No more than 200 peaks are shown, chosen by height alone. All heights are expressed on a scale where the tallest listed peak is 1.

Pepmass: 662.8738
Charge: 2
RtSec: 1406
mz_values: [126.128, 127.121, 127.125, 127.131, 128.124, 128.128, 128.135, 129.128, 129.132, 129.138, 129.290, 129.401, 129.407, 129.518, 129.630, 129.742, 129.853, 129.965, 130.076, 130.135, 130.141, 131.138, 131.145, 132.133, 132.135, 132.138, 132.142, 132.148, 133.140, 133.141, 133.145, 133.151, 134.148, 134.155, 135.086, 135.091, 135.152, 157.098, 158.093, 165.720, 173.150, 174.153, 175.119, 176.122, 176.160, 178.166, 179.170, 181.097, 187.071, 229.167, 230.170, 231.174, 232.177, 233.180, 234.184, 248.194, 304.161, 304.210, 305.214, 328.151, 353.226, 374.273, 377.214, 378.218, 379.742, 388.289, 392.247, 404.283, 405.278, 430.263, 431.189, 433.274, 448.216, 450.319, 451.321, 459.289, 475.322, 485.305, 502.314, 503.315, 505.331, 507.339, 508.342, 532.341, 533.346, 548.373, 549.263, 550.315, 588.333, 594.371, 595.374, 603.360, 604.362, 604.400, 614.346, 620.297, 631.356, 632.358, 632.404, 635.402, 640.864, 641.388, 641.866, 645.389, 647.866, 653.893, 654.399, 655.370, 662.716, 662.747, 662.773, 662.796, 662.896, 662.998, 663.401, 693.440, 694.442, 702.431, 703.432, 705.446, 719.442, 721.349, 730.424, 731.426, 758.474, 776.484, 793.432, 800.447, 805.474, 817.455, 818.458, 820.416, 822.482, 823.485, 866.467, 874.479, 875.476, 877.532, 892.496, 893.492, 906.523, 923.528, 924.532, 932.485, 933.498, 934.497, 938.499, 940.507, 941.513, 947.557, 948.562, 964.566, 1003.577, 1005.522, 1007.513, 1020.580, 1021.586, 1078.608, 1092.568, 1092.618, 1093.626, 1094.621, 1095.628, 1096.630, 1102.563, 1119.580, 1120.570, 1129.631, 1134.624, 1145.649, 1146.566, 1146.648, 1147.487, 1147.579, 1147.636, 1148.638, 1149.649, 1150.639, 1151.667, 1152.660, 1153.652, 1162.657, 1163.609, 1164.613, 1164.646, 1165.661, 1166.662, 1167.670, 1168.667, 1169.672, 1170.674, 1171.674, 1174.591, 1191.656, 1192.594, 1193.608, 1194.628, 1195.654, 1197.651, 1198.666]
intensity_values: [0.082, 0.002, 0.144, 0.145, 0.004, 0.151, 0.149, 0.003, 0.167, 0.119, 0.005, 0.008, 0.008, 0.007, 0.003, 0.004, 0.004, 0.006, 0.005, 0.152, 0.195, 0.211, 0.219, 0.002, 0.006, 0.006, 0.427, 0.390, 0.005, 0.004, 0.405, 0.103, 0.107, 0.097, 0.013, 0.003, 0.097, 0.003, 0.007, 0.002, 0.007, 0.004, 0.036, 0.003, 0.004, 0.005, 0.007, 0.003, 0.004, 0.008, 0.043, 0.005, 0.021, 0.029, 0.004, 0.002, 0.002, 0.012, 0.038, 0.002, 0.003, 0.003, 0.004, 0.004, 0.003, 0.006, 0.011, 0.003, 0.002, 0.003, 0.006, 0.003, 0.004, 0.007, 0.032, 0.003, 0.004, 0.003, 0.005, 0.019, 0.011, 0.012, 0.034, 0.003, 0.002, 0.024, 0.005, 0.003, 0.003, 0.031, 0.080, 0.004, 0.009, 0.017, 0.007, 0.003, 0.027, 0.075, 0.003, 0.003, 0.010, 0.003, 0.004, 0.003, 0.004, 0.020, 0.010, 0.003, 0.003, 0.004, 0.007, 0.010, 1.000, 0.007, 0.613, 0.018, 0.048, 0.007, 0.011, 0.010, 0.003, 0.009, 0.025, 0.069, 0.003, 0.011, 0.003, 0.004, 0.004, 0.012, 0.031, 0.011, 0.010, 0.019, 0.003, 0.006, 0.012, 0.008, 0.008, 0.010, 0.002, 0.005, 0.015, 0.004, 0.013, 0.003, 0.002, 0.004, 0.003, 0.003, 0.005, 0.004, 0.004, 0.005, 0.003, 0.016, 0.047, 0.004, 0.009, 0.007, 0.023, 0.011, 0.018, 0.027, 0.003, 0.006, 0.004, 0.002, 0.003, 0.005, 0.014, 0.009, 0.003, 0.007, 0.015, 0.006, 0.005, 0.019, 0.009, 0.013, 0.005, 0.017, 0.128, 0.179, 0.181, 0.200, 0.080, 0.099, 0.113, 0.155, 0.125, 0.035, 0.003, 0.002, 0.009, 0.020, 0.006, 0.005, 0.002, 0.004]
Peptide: [TMTpro]-SLVTATSGER (0.90)
Mods: a TMTpro tag on the N-terminus | Precursor mass error: +0.9 ppm | Intensity explained: 46% | Cleavages seen: 9 of 9 | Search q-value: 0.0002 | Order not fixed by the main ion series: none
Fragment ions: y1 175.12, y2 304.16, y4 448.22, y5 549.26, y6 620.30, y7 721.35, y8 820.42, y9 933.50, b1 392.25, b2 505.33, b3 604.40, b4 705.45, b5 776.48, b6 877.53, b7 964.57, b8 1021.59, b9 1150.64, y1-NH3 158.09, y4-NH3 431.19, b5-H2O 758.47, b8-H2O 1003.58, whole tag 305.21, tag reporter 126.13, tag reporter 127.12, tag reporter 127.13, tag reporter 127.13, tag reporter 128.12, tag reporter 128.13, tag reporter 128.14, tag reporter 129.13, tag reporter 129.13, tag reporter 129.14, tag reporter 130.14, tag reporter 130.14, tag reporter 131.14, tag reporter 131.15, tag reporter 132.14, tag reporter 132.14, tag reporter 132.14, tag reporter 132.15, tag reporter 133.14, tag reporter 133.14, tag reporter 133.15, tag reporter 133.15, tag reporter 134.15, tag reporter 134.16, tag reporter 135.15, y1 13C 176.12, y9 13C 934.50

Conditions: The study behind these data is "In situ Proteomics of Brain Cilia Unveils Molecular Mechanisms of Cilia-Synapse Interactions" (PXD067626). Sample from Mus musculus. Conditions of this sample: extract: streptavidin-enriched biotinylated proteins; fraction: fraction 5. Protein cleavage by trypsin. The fragmentation method was HCD.